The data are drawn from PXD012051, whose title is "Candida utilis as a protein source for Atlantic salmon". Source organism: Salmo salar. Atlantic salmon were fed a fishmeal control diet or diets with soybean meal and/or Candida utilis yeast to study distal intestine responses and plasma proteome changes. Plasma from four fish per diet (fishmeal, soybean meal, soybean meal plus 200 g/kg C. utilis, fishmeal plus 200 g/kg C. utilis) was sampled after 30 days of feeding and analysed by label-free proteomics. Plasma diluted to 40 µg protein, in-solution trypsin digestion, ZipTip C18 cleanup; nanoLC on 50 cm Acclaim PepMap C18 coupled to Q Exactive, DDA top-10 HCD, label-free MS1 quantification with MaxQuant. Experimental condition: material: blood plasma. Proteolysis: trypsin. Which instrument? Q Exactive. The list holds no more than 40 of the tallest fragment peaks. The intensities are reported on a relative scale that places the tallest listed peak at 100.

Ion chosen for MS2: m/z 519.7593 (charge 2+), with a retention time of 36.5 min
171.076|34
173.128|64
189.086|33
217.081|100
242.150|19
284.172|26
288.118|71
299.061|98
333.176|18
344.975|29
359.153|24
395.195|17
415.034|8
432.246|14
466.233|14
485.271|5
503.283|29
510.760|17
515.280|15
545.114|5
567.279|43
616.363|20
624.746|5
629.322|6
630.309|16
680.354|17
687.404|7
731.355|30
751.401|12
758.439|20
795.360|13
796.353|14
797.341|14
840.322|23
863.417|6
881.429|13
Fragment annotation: 189.086 [a(2)], 217.081 [b(2)], 288.118 [b(3)], 359.153 [b(4)], 395.195 [y(3)], 466.233 [y(4)], 503.283 [y(5)-CH4SO], 510.760 [parent-H2O++], 567.279 [y(5)], 616.363 [y(6)-CH4SO], 687.404 [y(7)-CH4SO], 751.401 [y(7)], 758.439 [y(8)-CH4SO]
Peptide matches: {"TDAAITATM(+15.99)K": "99%"}
Modified residues: oxidation on M9
Elemental formula: C42H75N11O17S
Calculated monoisotopic mass: 1037.5063 Da
Mass error: -2.2 ppm
Backbone bonds with an ion: 6 of 9
Protein match: Apolipoprotein B-100 (LOC106571178, A0A1S3M854)
Species: Salmo salar
Order not fixed by the main ion series: T1-D2, T8-K10